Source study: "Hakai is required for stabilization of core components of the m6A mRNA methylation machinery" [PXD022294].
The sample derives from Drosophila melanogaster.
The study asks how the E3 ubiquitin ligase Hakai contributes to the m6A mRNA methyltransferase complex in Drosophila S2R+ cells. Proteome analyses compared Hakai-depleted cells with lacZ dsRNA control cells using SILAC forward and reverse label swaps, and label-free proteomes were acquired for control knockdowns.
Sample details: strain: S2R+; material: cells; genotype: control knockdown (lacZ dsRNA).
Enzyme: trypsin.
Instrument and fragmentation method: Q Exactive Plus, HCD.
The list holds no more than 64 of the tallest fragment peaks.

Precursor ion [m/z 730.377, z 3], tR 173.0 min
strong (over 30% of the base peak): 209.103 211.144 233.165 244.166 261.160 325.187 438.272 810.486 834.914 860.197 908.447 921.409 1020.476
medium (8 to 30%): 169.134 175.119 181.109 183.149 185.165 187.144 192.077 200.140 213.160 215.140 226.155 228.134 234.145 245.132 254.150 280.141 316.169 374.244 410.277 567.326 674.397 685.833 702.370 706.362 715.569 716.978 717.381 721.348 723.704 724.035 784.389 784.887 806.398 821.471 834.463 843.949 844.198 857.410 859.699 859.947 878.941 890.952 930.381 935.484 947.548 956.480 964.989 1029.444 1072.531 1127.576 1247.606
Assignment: IFLFGGLANESDDPKNNIPK [strong, 90%]
PTMs: none
Matched intensity: 43%
Cleavages seen: 9 of 19
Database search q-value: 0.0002
Source protein: Host cell factor (Hcf, Q9V4C8)
Species: Drosophila melanogaster
Stretches of unproven order: I1-F2, G6-L7, N9-E10, S11-D13, P14-I18, P19-K20
Explained peaks: {"y(2)+": 244.166, "y(7)+": 810.486, "y(10)+": 1127.576, "y(12)++": 685.833, "y(13)++": 721.348, "y(15)++": 806.398, "y(16)++": 834.914, "y(17)++": 908.447, "y(18)++": 964.989, "b(2)+": 261.160, "b(3)+": 374.244, "y(2)-H2O+": 226.155, "y(18)-NH3++": 956.480, "b(12)-NH3+": 1247.606, "a(2)+": 233.165, "int. GGL": 228.134, "int. NIP": 325.187, "int. PKNNI": 567.326}